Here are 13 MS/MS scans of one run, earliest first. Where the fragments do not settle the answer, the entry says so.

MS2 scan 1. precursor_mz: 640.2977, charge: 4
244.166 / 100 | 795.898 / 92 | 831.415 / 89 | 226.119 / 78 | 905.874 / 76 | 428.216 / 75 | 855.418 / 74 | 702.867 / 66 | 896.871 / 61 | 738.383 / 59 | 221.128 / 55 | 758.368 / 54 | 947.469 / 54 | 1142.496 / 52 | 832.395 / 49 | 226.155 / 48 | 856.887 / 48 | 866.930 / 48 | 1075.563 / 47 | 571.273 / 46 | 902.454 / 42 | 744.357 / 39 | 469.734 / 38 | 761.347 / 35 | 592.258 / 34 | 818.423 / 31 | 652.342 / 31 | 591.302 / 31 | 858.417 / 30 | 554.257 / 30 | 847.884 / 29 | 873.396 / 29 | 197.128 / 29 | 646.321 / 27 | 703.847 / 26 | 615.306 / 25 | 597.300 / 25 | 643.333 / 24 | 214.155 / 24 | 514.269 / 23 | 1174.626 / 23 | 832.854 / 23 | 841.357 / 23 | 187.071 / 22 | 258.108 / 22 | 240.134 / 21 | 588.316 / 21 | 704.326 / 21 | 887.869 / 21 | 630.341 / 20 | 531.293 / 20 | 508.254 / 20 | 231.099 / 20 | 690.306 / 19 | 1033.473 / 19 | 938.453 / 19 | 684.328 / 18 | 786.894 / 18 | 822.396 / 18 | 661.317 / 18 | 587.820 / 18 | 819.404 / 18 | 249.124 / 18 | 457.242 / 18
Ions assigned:
661.317: y6
758.368: y7 +P
855.418: y8 +P
428.216: y8 2+
786.894: y15 2+
690.306: y19 3+
938.453: y9-H2O
469.734: y9-H2O 2+
214.155: a2
Proposed peptide: QLTFT(ph)AEDSGKESKTPPAEGQEK
Posterior probability: 25%
Alternatives: QLT(ph)FTAEDSGKESKTPPAEGQEK (confidence 20%); QLTFTAEDSGKESKT(ph)PPAEGQEK (confidence 10%)

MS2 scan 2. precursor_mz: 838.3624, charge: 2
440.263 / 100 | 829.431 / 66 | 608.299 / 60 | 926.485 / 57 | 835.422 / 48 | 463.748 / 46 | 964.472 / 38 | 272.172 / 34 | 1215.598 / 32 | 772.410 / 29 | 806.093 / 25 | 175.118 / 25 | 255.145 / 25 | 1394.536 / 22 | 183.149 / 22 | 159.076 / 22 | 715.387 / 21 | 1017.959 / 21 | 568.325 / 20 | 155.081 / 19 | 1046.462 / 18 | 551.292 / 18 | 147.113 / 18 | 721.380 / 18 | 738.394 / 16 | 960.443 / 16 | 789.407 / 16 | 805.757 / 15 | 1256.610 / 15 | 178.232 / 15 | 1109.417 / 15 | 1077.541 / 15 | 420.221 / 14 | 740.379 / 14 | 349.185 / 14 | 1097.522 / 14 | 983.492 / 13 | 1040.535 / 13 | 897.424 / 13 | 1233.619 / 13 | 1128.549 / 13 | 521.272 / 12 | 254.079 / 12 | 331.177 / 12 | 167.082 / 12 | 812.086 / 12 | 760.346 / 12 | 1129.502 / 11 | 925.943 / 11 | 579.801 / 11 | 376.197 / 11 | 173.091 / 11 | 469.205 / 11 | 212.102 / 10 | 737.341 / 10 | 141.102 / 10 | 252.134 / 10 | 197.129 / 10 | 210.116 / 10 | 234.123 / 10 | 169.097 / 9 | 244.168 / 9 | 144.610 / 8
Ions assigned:
175.118: y1 +R
349.185: y3 +SS
420.221: y4 +A
521.272: y5 +T
608.299: y6 +S
721.380: y7 +L
835.422: y8 +N
964.472: y9 +E
1077.541: y10 +L
159.076: b2 +AS
331.177: y3-H2O
1233.619: y12-H3PO4
212.102: b3-H2O
Proposed peptide: ASADS(ph)SLENLSTASSR
Posterior probability: 60%
Alternatives: ASADSS(ph)LENLSTASSR (confidence 35%)

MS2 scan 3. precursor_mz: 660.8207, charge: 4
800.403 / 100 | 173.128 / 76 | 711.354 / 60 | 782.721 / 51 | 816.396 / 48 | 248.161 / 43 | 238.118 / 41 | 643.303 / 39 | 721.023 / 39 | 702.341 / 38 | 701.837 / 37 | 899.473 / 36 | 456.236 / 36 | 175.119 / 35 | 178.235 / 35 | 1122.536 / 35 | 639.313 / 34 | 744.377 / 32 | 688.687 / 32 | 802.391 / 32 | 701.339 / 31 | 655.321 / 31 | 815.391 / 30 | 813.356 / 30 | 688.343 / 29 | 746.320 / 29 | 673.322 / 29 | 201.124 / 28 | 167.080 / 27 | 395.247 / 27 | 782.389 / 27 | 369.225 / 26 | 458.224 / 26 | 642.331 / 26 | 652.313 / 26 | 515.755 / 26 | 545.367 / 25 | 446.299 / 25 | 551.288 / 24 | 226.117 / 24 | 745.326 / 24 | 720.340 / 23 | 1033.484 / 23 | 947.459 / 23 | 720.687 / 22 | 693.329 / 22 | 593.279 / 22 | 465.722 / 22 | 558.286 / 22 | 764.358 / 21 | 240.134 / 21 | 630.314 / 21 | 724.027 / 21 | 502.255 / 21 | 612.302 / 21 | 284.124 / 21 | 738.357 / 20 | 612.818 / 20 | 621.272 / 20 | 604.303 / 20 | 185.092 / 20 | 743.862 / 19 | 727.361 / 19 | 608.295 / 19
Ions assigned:
175.119: y1 +R
456.236: y4 +GSH
642.331: y6 +SV
800.403: y8 +GT
899.473: y9 +V
630.314: y13 2+
621.272: b5
782.389: y8-H2O
558.286: b10-H3PO4 2+
813.356: b15-NH3 2+
593.279: a5
Proposed peptide: SRS(ph)PLDKDAYAPSSSVVGTSVGSHR
Posterior probability: 40%
Alternatives: S(ph)RSPLDKDAYAPSSSVVGTSVGSHR (confidence 30%); SRSPLDKDAY(ph)APSSSVVGTSVGSHR (confidence 15%)

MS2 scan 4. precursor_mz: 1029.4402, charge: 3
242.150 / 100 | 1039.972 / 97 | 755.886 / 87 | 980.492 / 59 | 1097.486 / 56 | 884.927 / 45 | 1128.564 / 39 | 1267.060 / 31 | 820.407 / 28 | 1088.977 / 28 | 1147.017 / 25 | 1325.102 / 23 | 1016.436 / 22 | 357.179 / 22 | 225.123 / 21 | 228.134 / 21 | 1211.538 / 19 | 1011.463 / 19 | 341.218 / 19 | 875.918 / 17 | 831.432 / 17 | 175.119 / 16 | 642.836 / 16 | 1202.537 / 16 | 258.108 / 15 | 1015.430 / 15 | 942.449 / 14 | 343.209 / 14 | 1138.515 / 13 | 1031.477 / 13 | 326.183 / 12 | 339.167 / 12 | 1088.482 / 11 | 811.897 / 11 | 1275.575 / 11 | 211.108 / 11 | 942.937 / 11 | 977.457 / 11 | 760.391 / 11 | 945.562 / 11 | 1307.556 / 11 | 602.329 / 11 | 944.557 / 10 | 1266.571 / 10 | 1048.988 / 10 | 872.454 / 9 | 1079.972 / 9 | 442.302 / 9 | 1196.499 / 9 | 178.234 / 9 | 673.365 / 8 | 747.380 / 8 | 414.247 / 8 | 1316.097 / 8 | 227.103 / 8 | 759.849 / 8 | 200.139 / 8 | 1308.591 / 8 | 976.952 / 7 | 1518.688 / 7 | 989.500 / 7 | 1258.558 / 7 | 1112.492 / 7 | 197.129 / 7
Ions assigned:
175.119: y1 +R
343.209: y3 +PA
414.247: y4 +A
602.329: y6 +TS
673.365: y7 +A
760.391: y8 +S
831.432: y9 +A
1128.564: y12 +PAE
642.836: y13 2+ +R
755.886: y15 2+ +PE
820.407: y16 2+ +E
884.927: y17 2+ +E
942.449: y18 2+ +D
242.150: b2 +IQ
341.218: b3 +V
326.183: y3-NH3
811.897: y16-NH3 2+
875.918: y17-H2O 2+
976.952: y19-H3PO4 2+
225.123: b2-NH3
200.139: internal QV-CO
227.103: internal EP
228.134: internal QV
258.108: internal QE
339.167: internal VQE-H2O
357.179: internal VQE
977.457: y19-H3PO4 2+ 13C
Proposed peptide: IQVQEVDGS(ph)S(ph)DEEPERPAEASATSAPAR
Posterior probability: 99%

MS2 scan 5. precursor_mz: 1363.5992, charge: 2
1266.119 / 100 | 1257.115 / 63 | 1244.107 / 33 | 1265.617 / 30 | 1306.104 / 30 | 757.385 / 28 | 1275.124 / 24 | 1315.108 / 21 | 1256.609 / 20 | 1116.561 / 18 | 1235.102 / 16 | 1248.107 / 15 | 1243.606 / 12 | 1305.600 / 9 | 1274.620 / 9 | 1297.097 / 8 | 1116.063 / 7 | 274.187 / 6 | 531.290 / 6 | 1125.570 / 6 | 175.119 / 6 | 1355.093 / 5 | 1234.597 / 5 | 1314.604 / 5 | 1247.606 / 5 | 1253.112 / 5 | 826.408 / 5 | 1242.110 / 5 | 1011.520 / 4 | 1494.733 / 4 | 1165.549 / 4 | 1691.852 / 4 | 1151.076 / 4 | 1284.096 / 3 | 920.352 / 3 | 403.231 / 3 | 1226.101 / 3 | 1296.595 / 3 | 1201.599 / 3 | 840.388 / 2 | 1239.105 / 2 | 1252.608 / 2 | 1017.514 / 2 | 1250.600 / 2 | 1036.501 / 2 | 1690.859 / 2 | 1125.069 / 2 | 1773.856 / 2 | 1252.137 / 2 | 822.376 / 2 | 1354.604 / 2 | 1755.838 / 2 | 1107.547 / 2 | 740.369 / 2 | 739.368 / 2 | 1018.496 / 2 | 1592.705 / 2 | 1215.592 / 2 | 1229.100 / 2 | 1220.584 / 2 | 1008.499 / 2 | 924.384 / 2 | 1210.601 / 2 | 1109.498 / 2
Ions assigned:
175.119: y1 +R
274.187: y2 +V
403.231: y3 +E
531.290: y4 +Q
757.385: y6 +PE
924.384: y7 +S(ph)
1109.498: y9 +GK
1592.705: y13
739.368: y6-H2O
826.408: y7-H3PO4
1011.520: y9-H3PO4
1494.733: y13-H3PO4
1690.859: y15-H3PO4
1116.063: y20-H3PO4 2+
840.388: b8-H3PO4
920.352: b8-H2O
1036.501: b10-H3PO4
1314.604: prec-H3PO4 2+
1354.604: prec-H2O 2+
1355.093: prec-NH3 2+
1116.561: y20-H3PO4 2+ 13C
1691.852: y15-H3PO4 13C
Proposed peptide: ETS(ph)PTRGEPVPAWEGKS(ph)PEQEVR
Posterior probability: 75%
Alternatives: ET(ph)SPTRGEPVPAWEGKS(ph)PEQEVR (confidence 10%)

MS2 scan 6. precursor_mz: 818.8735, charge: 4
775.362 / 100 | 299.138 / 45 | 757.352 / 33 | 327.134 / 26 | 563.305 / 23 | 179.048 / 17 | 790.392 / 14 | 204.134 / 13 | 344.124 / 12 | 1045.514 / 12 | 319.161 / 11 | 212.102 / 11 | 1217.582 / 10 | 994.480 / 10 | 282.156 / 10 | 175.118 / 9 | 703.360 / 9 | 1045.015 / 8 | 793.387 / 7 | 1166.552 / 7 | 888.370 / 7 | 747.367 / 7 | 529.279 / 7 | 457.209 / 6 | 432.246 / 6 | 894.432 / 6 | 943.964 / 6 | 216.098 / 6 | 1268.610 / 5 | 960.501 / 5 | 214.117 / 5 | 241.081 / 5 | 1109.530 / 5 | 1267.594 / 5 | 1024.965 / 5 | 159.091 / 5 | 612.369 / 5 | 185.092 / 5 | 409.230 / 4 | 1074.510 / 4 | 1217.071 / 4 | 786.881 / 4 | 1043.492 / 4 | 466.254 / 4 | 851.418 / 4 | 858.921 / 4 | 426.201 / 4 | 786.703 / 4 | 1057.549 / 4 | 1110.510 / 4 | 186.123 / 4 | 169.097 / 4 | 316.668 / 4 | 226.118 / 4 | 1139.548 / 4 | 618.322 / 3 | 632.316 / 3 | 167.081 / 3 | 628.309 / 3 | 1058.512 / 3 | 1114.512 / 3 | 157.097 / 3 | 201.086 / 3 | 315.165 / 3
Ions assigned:
175.118: y1 +R
409.230: y3 +PH
466.254: y4 +G
563.305: y5 +P
282.156: y5 2+
888.370: y8 +SAS(ph)
757.352: y15 2+
327.134: b2 +YY
426.201: b3 +V
316.668: y6-H3PO4 2+
703.360: y7-H3PO4
790.392: y8-H3PO4
960.501: y10-H3PO4
1057.549: y11-H3PO4
529.279: y11-H3PO4 2+
943.964: y18-H3PO4 2+
994.480: y19-H3PO4 2+
1045.015: y20-H3PO4 2+
1109.530: y21-H3PO4 2+
1166.552: y22-H3PO4 2+
1217.071: y23-H3PO4 2+
1267.594: y24-H3PO4 2+
299.138: a2
157.097: internal PS-CO
167.081: internal PS-H2O
185.092: internal PS
186.123: internal VN-CO
214.117: internal VN
216.098: internal NT
315.165: internal VNT
159.091: W immonium
1045.514: y20-H3PO4 2+ 13C
1217.582: y23-H3PO4 2+ 13C
Proposed peptide: YYVNTTTNETTWERPSSSPGISAS(ph)PGPHR
Posterior probability: 99%

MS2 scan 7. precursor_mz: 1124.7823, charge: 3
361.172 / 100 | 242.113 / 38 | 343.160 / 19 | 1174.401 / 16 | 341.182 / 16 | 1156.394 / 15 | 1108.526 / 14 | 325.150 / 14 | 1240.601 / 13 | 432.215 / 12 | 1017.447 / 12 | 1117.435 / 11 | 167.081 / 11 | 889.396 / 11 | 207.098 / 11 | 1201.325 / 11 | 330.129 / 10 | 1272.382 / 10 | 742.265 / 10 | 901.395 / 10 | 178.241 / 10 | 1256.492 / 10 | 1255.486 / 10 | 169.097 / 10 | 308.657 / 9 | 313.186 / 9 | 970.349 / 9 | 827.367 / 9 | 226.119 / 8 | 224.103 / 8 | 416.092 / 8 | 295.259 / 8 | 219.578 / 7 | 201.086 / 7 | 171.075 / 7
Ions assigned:
207.098: y2 +ST
361.172: y4 +PG
432.215: y5 +A
1272.382: b11
343.160: y4-H2O
1174.401: b11-H3PO4
224.103: internal PSG-H2O
226.119: internal APG
242.113: internal PSG
341.182: internal PSGV
Proposed peptide: ATEEEDS(ph)DEDAVLAPSGVTGAGTGDEGDGQAPGST
Posterior probability: 40%
Alternatives: AT(ph)EEEDSDEDAVLAPSGVTGAGTGDEGDGQAPGST (confidence 15%)

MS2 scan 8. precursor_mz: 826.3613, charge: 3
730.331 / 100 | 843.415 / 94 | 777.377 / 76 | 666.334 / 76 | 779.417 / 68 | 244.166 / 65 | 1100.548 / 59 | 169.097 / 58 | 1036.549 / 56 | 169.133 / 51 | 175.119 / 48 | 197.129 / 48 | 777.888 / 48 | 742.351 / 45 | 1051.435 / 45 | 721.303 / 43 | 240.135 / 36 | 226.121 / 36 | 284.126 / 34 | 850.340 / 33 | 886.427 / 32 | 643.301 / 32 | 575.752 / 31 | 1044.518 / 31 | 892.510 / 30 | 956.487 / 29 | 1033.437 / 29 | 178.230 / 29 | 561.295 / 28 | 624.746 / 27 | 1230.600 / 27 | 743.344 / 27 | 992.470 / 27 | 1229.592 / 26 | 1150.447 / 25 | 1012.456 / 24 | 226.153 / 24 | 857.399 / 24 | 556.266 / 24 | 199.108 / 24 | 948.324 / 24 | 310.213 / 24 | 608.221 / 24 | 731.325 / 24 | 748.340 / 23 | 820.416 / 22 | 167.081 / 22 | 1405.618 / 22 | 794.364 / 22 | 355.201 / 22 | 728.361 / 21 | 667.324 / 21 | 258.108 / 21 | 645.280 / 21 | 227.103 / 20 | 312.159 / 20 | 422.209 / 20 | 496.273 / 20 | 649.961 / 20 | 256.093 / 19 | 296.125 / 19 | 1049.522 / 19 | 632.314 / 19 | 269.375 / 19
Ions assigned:
175.119: y1 +R
556.266: y4 +PHM(ox)
643.301: y5 +S
730.331: y6 +S
843.415: y7 +I
422.209: y7 2+
956.487: y8 +I
1100.548: y10 +GS
1229.592: y11 +E
886.427: y16 2+
948.324: b8
624.746: b11 2+ +SNV
666.334: y6-CH4SO
779.417: y7-CH4SO
1036.549: y10-CH4SO
608.221: b6-H3PO4
721.303: b7-H3PO4
850.340: b8-H3PO4
1051.435: b10-H3PO4
575.752: b11-H3PO4 2+
1230.600: y11 13C
Proposed peptide: RSS(ph)AGS(ph)LESNVEGSIISSPHM(ox)R
Posterior probability: 40%
Alternatives: RS(ph)SAGS(ph)LESNVEGSIISSPHM(ox)R (confidence 35%); RS(ph)S(ph)AGSLESNVEGSIISSPHM(ox)R (confidence 20%)

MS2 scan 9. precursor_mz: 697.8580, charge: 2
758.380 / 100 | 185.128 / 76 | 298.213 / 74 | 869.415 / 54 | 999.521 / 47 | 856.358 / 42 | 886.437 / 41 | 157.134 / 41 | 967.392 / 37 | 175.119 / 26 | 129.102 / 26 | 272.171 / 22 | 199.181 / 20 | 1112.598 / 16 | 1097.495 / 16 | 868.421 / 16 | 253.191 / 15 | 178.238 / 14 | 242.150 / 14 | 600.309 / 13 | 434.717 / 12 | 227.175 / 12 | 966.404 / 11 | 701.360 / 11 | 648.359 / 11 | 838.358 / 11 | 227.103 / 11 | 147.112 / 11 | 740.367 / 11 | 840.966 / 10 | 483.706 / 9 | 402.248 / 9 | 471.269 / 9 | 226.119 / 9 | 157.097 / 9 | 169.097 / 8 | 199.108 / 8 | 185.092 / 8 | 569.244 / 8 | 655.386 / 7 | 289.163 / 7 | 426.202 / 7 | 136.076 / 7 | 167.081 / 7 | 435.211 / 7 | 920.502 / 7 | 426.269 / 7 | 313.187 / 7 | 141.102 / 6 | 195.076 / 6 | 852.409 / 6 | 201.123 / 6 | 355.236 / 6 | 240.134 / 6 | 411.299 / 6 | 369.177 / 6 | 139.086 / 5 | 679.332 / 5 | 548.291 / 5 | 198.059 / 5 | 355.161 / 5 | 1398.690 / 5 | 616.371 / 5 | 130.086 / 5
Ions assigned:
175.119: y1 +R
289.163: y2 +N
402.248: y3 +L
569.244: y4 +S(ph)
856.358: y7 +GTE
1097.495: y9 +LQ
185.128: b2 +AL
298.213: b3 +L
411.299: b4 +L
471.269: y4-H3PO4
600.309: y5-H3PO4
701.360: y6-H3PO4
758.380: y7-H3PO4
838.358: y7-H2O
886.437: y8-H3PO4
966.404: y8-H2O
967.392: y8-NH3
483.706: y8-H2O 2+
999.521: y9-H3PO4
1112.598: y10-H3PO4
157.134: a2
199.181: internal LL-CO
227.175: internal LL
242.150: internal LQ
355.236: internal LLQ
Proposed peptide: ALLLQGTES(ph)LNR
Posterior probability: 99%

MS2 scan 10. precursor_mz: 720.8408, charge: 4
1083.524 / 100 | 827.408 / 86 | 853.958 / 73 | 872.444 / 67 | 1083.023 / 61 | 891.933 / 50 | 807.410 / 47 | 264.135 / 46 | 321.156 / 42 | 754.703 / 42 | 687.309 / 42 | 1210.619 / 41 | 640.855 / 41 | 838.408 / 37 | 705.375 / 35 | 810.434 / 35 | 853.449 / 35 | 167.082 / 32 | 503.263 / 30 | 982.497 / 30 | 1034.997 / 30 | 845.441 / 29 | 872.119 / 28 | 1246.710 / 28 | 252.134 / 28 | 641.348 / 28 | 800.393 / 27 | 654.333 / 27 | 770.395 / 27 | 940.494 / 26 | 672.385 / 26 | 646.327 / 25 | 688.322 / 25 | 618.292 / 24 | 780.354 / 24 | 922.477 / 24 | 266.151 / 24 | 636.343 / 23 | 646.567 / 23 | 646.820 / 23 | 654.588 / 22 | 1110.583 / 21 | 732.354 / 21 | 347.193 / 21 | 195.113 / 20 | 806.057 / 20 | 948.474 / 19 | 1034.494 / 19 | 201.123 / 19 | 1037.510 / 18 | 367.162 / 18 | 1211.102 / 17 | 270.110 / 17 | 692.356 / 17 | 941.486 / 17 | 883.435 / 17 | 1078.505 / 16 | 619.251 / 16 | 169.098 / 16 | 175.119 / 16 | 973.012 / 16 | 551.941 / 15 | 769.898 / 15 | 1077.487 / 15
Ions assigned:
347.193: y3 +AEK
732.354: y6 +QQE
845.441: y7 +L
982.497: y8 +H
1110.583: y9 +K
640.855: y11 2+ +GL
705.375: y12 2+ +E
769.898: y13 2+ +E
827.408: y14 2+ +D
551.941: y14 3+
891.933: y15 2+ +E
948.474: y16 2+ +L
1034.494: y18 2+ +GD
1083.023: y19 2+ +P
754.703: y20 3+ +P
806.057: y22 3+ +PG
838.408: y23 3+ +P
201.123: b2 +IS
619.251: b6
252.134: internal PPG
270.110: internal PGD
367.162: internal PPGD
503.263: internal PPGPPG
770.395: y13 2+ 13C
1034.997: y18 2+ 13C
1083.524: y19 2+ 13C
Proposed peptide: ISS(ph)PPGPPGDLEDEEGLKHLQQEAEK
Posterior probability: 95%

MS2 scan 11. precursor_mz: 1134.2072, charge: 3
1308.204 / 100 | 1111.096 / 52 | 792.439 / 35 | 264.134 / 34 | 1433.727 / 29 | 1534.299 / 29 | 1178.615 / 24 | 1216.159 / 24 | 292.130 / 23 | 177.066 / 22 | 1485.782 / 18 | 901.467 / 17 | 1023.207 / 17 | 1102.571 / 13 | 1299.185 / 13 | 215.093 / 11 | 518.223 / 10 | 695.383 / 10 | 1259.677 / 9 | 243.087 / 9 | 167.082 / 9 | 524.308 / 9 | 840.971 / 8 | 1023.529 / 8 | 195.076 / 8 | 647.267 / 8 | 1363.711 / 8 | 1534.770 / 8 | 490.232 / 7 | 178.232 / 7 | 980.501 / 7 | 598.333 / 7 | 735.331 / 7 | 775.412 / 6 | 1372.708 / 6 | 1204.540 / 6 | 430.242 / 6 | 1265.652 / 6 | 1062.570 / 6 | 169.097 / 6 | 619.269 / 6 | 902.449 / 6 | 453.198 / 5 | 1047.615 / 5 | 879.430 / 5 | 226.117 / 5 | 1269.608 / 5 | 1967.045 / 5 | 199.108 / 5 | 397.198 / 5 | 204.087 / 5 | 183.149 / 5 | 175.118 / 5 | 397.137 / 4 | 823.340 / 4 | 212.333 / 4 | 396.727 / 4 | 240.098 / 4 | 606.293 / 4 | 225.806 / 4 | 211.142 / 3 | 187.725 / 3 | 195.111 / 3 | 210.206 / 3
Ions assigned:
175.118: y1 +R
430.242: y4 +PAS
598.333: y6 +PA
695.383: y7 +P
792.439: y8 +P
396.727: y8 2+
1178.615: y12
1265.652: y13 +S
1433.727: y15 +PA
901.467: b9
775.412: y8-NH3
169.097: b2-NH3
Proposed peptide: KGTTPSDLTPDDS(ph)PLQSFPASPTSTPPPAPASR
Posterior probability: 65%
Alternatives: KGTTPSDLTPDDSPLQS(ph)FPASPTSTPPPAPASR (confidence 20%)

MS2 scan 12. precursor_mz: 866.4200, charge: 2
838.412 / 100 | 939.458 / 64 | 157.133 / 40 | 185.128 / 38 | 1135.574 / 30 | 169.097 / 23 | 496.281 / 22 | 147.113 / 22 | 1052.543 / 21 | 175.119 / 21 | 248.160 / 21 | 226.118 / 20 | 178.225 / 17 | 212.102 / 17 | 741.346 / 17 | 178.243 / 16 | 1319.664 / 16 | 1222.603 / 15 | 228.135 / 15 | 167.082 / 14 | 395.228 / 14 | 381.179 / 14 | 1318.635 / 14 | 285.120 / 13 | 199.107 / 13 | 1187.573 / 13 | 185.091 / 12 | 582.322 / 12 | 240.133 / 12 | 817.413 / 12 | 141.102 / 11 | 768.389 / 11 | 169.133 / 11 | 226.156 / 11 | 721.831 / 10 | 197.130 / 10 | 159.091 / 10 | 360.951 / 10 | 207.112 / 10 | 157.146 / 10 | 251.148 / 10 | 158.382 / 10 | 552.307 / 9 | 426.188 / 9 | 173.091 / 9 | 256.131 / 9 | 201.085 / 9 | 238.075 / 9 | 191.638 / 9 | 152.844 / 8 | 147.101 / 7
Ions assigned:
147.113: y1 +K
248.160: y2 +T
395.228: y3 +F
496.281: y4 +T
838.412: y7 +PNM
939.458: y8 +T
1052.543: y9 +I
185.128: b2 +AI
1135.574: y10-H2O
1222.603: y11-H3PO4
582.322: b6-H3PO4
157.133: a2
199.107: internal TP
212.102: internal PN
228.135: internal IN
Proposed peptide: AIINS(ph)TITPNMTFTK
Posterior probability: 50%
Alternatives: AIINST(ph)ITPNMTFTK (confidence 40%)

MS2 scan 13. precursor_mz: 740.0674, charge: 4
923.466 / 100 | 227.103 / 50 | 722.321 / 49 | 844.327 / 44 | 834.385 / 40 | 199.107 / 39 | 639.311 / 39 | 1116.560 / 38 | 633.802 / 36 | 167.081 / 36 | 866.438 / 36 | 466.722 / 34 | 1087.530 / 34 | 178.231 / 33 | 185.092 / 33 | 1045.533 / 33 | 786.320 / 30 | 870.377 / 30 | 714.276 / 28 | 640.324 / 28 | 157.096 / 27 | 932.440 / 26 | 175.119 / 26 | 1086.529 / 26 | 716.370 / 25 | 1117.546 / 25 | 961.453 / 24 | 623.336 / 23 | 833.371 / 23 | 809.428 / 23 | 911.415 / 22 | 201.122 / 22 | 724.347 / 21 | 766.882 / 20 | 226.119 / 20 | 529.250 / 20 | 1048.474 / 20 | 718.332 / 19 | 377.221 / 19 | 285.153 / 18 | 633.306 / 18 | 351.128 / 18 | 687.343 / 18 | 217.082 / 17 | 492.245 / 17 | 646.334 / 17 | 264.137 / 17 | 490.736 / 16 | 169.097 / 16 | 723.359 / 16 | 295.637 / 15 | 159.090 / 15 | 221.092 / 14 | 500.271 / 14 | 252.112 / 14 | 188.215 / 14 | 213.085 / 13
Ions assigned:
377.221: y3 +MVK
492.245: y4 +D
639.311: y5 +F
809.428: y7 +GL
866.438: y8 +G
923.466: y9 +G
1086.529: y10 +Y
833.371: b7
961.453: b9 +GA
1048.474: b10 +S
714.276: b13 2+ +S(ph)PD
844.327: b15 2+ +ME
285.153: internal GGGL
1087.530: y10 13C
Proposed peptide: MKDSENKGASS(ph)PDMEPSYGGGLFDMVK
Posterior probability: 80%

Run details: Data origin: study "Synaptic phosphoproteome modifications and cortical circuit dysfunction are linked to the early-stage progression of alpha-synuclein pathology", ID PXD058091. The sample material stems from Mus musculus. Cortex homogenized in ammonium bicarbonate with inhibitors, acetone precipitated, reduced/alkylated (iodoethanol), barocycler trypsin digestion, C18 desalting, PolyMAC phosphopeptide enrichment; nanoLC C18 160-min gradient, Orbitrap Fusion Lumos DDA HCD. Sample conditions: strain: C57; material: sensorimotor cortex homogenate; treatment: monomeric alpha-synuclein (control); time: 3 months post-injection; extract: phosphopeptide enrichment (PolyMAC). Protein cleavage by trypsin. Instrument = Orbitrap Fusion Lumos; fragmentation = HCD.